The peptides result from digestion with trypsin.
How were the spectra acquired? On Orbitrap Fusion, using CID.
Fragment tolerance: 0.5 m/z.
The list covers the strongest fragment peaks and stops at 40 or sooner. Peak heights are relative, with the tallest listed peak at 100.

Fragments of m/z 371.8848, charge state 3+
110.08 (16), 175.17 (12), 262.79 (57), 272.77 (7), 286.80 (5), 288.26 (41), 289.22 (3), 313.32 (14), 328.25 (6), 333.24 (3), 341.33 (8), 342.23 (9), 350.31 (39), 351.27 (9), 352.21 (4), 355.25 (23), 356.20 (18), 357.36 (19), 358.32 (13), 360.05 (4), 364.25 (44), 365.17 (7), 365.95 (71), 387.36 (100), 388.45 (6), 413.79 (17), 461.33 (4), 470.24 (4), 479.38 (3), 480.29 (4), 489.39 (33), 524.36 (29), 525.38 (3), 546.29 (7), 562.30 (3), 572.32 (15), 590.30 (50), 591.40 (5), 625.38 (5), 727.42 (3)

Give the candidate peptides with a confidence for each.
{"[+229.1629]-AGMTHVIR": "99%"}

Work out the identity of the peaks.
175.17	y1
288.26	y2
387.36	y3
524.36	y4
262.79	y4^2
625.38	y5
313.32	y5^2
489.39	b3
590.30	b4
727.42	b5
364.25	b5^2
413.79	b6^2
470.24	b7^2
572.32	b4-H2O
286.80	b4-H2O^2
355.25	b5-H2O^2
365.95	p-H2O^3
110.08	H immonium
388.45	y3 M+1
525.38	y4 M+1
591.40	b4 M+1

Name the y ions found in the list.
y1, y2, y3, y4 and y5.

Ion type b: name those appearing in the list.
b3, b4, b5, b6 and b7.

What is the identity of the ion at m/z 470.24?
For m/z 470.24, the assignment is b7^2: the first 7 residues (AGMTHVI), charge 2+.